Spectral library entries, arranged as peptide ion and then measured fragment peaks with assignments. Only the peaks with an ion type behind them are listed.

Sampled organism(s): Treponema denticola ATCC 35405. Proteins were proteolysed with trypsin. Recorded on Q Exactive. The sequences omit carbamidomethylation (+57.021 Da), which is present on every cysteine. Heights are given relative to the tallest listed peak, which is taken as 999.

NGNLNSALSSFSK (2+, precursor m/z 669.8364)
120.081 398 immonium F
129.102 824 y_1-H2O+
130.086 294 y_1-NH3+
144.077 217 a_2+
147.113 510 y_1+
154.061 105 b_2-H2O+
155.045 219 b_2-NH3+
172.072 999 b_2+
173.129 99 int. LS-CO
183.113 144 int. LS-H2O
200.139 270 int. NL-CO
201.123 236 int. LS
202.082 254 int. NS
207.113 100 int. SF-CO
216.134 240 y_2-H2O+
228.134 188 int. NL
234.145 829 y_2+
235.107 121 int. SF
258.120 158 a_3+
268.105 180 b_3-H2O+
269.088 510 b_3-NH3+
272.160 140 int. SAL
273.119 264 int. NSA
285.156 78 int. GNL
286.115 827 b_3+
304.130 147 int. SSF-H2O
322.140 97 int. SSF
381.215 427 y_3+
382.172 101 b_4-NH3+
386.203 115 int. LNSA
399.198 196 b_4+
468.246 617 y_4+
537.272 98 y_5-H2O+
555.277 919 y_5+
739.399 335 y_7+
808.421 103 y_8-H2O+
826.430 550 y_8+
922.463 96 y_9-H2O+
923.448 145 y_9-NH3+
940.475 443 y_9+
1053.563 141 y_10+
Reliability: 99%

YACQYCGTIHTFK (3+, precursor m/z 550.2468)
120.081 48 immonium F
129.102 156 y_1-H2O+
130.086 90 y_1-NH3+
133.043 214 immonium C(cam)
136.076 999 immonium Y
147.113 152 y_1+
204.080 20 int. AC-CO
207.113 226 a_2+
232.075 37 int. AC
235.107 77 b_2+
239.114 70 int. HT
251.151 22 int. IH
289.096 138 int. CQ
294.181 47 y_2+
352.199 18 int. TIH
386.185 27 int. HTF
395.141 30 b_3+
395.229 75 y_3+
409.221 18 int. GTIH
452.162 24 int. CQY
514.277 71 y_4-H2O+
523.201 18 b_4+
532.285 135 y_4+
645.375 22 y_5+
785.434 21 y_7-H2O+
803.442 66 y_7+
963.475 38 y_8+
1126.525 33 y_9+
Reliability: 99%

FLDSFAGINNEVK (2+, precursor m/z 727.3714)
120.081 999 immonium F
129.102 523 y_1-H2O+
130.086 181 y_1-NH3+
147.113 244 y_1+
233.165 453 a_2+
246.181 49 y_2+
261.160 152 b_2+
276.134 527 int. FAG
357.217 57 y_3-H2O+
358.133 57 int. NNE
376.186 148 b_3+
489.269 61 y_4+
603.309 78 y_5+
773.416 97 y_7+
844.453 95 y_8+
Reliability: 99%